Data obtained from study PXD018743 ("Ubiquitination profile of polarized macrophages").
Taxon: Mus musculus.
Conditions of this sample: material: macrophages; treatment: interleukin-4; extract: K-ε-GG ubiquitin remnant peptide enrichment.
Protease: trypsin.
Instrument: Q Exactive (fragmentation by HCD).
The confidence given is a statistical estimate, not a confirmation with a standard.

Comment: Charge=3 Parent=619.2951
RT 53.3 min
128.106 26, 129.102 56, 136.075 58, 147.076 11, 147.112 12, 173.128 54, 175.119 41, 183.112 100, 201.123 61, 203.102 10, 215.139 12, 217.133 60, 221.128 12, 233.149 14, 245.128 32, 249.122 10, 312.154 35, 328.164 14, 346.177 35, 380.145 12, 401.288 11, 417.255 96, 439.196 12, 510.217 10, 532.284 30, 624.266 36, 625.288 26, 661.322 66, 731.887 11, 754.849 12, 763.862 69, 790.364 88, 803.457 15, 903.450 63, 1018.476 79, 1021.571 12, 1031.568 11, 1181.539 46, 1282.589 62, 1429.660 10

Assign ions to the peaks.
175.12 y1 +R
417.26 y2 +K[GG]
532.28 y3 +D
661.32 y4 +E
790.36 y5 +E
903.45 y6 +L
1018.48 y7 +D
1181.54 y8 +Y
1282.59 y9 +T
1429.66 y10 +F
763.86 y11^2 +P
201.12 b2 +VT
754.85 y11-18^2
183.11 b2-18
312.15 b3-18
173.13 a2
217.13 PF-28 internal
221.13 FT-28 internal
245.13 PF internal
249.12 FT internal
328.16 PFT-18 internal
346.18 PFT internal
380.15 TYD internal
624.27 PFTYD internal
136.08 Y immonium

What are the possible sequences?
1. VTEPFTYDLEEDK[GG]R | 99%

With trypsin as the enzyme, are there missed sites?
No.